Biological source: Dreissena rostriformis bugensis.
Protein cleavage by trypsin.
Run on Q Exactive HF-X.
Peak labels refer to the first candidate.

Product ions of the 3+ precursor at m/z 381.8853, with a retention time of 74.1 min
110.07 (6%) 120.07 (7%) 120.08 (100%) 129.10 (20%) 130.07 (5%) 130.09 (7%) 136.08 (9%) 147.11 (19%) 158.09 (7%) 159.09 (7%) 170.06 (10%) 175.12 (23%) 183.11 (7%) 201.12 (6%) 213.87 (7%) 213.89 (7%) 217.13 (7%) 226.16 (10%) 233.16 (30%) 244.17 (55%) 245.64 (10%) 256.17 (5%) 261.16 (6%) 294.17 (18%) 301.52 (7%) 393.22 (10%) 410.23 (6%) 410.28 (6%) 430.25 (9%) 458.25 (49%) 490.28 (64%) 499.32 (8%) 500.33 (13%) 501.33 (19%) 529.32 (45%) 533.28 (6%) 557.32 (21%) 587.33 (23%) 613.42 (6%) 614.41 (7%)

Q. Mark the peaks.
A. 120.08 = F immonium, 490.28 = y4, 458.25 = b4, 529.32 = a5, 587.33 = y5, 175.12 = y1, 557.32 = b5, 294.17 = y5(2+), 393.22 = y3, 245.64 = y4(2+), 158.09 = y1-NH3

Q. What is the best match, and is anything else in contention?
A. RPFGVPPFAR [confident]